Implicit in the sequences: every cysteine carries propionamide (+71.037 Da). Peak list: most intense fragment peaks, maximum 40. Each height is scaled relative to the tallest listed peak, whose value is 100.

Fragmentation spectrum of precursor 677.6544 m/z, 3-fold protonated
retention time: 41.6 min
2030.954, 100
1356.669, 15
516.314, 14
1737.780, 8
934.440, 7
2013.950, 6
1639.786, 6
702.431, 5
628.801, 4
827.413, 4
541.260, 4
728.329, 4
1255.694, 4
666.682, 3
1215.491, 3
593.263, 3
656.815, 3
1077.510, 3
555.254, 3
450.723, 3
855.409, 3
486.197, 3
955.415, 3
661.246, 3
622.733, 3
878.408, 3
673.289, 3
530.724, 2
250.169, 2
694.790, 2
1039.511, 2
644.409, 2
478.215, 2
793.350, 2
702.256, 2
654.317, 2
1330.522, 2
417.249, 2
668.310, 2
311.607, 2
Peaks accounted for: y3 (417.25); b7(2+) (478.22); y4 (516.31); y5 (644.41); b14-H2O(2+) (855.41); y15(2+) (934.44); b7 (955.42); b9 (1215.49); b10 (1330.52); y13 (1639.79); y14-NH3 (1737.78); precursor (2030.95)
Candidates, best first:
1. YLDDRYEMEDGKVIER (near certain)
Modifications: none | Molecular formula: C87H135N23O31S | Theoretical neutral mass: 2029.9415 Da | Bonds covered: 8 of 15 | Measured neutral mass: 2029.941 Da

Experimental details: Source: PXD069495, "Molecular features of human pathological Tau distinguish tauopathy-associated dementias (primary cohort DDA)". In terms of species, the sample is from Homo sapiens. Recorded for this sample: material: cerebral cortex; clinical group: chronic traumatic encephalopathy; extract: sarkosyl-insoluble fraction. The proteins had been digested by trypsin. Instrument = timsTOF Pro.